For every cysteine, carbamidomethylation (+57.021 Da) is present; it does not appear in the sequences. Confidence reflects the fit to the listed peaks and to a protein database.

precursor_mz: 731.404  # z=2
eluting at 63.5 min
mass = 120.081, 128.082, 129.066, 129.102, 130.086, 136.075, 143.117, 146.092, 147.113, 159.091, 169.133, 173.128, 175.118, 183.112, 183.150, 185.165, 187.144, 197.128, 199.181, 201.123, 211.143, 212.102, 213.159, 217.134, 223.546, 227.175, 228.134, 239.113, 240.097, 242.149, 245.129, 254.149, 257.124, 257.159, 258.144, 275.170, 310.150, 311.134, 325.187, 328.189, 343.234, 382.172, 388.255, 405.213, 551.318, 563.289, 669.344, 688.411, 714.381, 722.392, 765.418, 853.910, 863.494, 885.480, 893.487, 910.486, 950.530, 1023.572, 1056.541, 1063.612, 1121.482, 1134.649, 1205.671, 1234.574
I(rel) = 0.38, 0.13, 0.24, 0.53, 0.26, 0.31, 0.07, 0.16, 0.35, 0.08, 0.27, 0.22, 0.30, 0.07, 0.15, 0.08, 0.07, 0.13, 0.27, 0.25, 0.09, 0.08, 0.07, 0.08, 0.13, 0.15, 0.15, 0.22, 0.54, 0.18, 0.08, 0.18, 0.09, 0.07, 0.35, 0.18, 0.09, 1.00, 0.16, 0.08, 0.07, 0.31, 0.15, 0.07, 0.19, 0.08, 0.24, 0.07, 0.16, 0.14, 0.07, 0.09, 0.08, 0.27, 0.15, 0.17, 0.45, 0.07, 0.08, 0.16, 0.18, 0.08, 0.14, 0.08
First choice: QQAALSALQYIQK (0.99)
Molecular formula: C65H108N18O20
Bond coverage: 9 of 12
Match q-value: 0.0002
Taxon: Mus musculus
Peaks accounted for: y1 +K = 147.113, y2 +Q = 275.170, y3 +I = 388.255, y4 +Y = 551.318, y7 +ALQ = 863.494, y8 +S = 950.530, y9 +L = 1063.612, y10 +A = 1134.649, y11 +A = 1205.671, b2 +QQ = 257.124, y1-18 = 129.102, y1-17 = 130.086, y2-18 = 257.159, y2-17 = 258.144, b2-18 = 239.113, b2-17 = 240.097, b3-18 = 310.150, b3-17 = 311.134, b4-17 = 382.172, b8-18 = 765.418, b9-18 = 893.487, b10-18 = 1056.541, p-18^2 = 722.392, internal LS-28 = 173.128, internal LS-18 = 183.112, internal LS = 201.123, internal LQ = 242.149, internal LQY = 405.213, immonium Y = 136.075

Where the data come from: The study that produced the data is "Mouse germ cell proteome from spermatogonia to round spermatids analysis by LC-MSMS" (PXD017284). Species sampled: Mus musculus. Lysis in urea/thiourea/SDS buffer, DTT reduction, IAM alkylation, trypsin digestion; high-pH reversed-phase fractionation into five fractions; Ultimate 3000 nanoLC with Q Exactive HF data-dependent MS/MS. Digested with trypsin. Acquired on Q Exactive HF with HCD.